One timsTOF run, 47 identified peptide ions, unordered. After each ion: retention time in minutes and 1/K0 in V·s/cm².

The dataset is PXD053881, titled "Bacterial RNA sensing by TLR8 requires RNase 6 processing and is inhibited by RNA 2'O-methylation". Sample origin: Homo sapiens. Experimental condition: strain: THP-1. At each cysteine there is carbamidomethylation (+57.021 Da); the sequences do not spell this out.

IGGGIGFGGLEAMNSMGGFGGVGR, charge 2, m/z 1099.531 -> 1/K0 1.219, RT 85.3 min
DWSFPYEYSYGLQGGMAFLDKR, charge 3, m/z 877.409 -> 1/K0 1.076, RT 88.3 min
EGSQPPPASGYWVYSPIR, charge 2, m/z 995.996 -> 1/K0 1.148, RT 71.0 min
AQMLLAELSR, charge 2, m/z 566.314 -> 1/K0 0.909, RT 61.8 min
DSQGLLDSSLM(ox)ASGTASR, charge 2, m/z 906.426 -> 1/K0 1.049, RT 34.7 min
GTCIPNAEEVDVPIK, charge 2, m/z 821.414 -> 1/K0 1.041, RT 58.3 min
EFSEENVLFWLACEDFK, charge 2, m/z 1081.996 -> 1/K0 1.200, RT 93.1 min
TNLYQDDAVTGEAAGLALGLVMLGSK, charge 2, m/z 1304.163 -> 1/K0 1.353, RT 94.6 min
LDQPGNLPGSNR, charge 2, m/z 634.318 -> 1/K0 0.911, RT 22.1 min
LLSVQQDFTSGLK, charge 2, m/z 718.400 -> 1/K0 1.005, RT 64.7 min
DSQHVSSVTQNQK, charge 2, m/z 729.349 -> 1/K0 0.959, RT 6.1 min
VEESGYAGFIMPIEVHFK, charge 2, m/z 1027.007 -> 1/K0 1.227, RT 82.3 min
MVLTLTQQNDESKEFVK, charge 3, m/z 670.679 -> 1/K0 0.921, RT 52.7 min
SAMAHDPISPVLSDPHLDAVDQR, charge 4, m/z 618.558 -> 1/K0 0.897, RT 60.6 min
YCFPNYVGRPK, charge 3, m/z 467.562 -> 1/K0 0.760, RT 38.5 min
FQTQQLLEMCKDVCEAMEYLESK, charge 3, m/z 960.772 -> 1/K0 1.033, RT 92.8 min
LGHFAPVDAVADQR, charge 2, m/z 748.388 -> 1/K0 1.032, RT 40.2 min
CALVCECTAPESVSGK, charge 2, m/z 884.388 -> 1/K0 1.062, RT 33.6 min
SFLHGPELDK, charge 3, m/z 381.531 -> 1/K0 0.720, RT 32.5 min
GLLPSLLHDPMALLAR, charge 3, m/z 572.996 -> 1/K0 0.801, RT 87.7 min
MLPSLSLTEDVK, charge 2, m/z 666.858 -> 1/K0 0.966, RT 67.6 min
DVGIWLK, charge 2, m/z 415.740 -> 1/K0 0.747, RT 59.6 min
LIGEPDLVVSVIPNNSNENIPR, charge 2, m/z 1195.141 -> 1/K0 1.265, RT 80.5 min
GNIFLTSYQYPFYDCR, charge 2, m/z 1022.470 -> 1/K0 1.157, RT 82.0 min
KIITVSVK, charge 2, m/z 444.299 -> 1/K0 0.800, RT 15.6 min
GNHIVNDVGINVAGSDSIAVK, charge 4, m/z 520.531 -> 1/K0 0.831, RT 48.0 min
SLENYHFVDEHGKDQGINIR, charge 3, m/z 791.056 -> 1/K0 0.933, RT 41.9 min
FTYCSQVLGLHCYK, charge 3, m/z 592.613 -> 1/K0 0.869, RT 52.9 min
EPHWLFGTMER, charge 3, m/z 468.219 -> 1/K0 0.761, RT 60.2 min
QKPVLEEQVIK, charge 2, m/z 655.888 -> 1/K0 0.954, RT 25.8 min
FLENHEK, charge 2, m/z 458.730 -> 1/K0 0.798, RT 6.3 min
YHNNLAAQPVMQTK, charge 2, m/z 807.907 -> 1/K0 1.035, RT 20.5 min
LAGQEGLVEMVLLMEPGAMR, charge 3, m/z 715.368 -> 1/K0 0.968, RT 93.6 min
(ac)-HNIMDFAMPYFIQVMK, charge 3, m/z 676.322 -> 1/K0 0.931, RT 93.7 min
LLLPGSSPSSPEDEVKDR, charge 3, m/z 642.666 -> 1/K0 0.877, RT 45.8 min
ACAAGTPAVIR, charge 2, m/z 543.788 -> 1/K0 0.853, RT 18.3 min
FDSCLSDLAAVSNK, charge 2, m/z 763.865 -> 1/K0 1.028, RT 61.4 min
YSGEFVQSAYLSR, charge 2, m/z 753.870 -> 1/K0 1.016, RT 51.4 min
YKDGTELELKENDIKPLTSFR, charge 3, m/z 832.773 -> 1/K0 0.939, RT 56.8 min
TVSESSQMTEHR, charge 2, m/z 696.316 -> 1/K0 0.976, RT 7.0 min
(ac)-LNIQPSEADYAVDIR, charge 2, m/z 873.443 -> 1/K0 1.094, RT 73.3 min
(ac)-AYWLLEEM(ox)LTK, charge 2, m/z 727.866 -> 1/K0 1.031, RT 65.6 min
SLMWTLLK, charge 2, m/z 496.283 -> 1/K0 0.829, RT 76.0 min
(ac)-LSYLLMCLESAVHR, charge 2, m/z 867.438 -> 1/K0 1.135, RT 92.8 min
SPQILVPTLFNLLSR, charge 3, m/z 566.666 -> 1/K0 0.865, RT 93.1 min
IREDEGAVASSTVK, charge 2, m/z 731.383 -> 1/K0 1.006, RT 12.4 min
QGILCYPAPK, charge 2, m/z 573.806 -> 1/K0 0.887, RT 41.4 min